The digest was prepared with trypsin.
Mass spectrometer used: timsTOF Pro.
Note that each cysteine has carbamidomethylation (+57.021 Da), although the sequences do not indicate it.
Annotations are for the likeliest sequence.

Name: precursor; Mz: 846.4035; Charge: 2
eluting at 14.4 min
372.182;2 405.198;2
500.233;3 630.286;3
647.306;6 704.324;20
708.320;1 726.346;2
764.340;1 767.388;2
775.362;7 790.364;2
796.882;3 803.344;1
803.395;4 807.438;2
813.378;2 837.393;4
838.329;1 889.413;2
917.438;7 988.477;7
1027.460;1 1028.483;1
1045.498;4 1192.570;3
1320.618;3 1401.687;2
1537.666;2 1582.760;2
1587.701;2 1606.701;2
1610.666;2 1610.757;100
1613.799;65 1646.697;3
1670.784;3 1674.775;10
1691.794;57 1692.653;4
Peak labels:
m/z 405.198: y3
m/z 704.324: y6
m/z 803.395: y7
m/z 917.438: y8
m/z 1192.570: y10
m/z 1320.618: y11
m/z 372.182: b3
m/z 500.233: b4
m/z 647.306: b5
m/z 775.362: b6
m/z 889.413: b7
m/z 988.477: b8
m/z 1045.498: b9
m/z 630.286: b5-NH3
m/z 1028.483: b9-NH3
m/z 837.393: precursor-H2O++
m/z 1691.794: precursor
Top hit: IEEQFQNVGNQEEK
ID confidence: 99%
Mods: none
Molecular formula: C71H110N20O28
Theoretical neutral mass: 1690.7798 Da
Cleavages seen: 8 of 13
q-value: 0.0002
From protein: 60 kDa chaperonin, putative (PBANKA_1446800, A0A509AS38)
Taxon: Plasmodium berghei
Order taken from the database: I1-E3, N10-Q11, E12-K14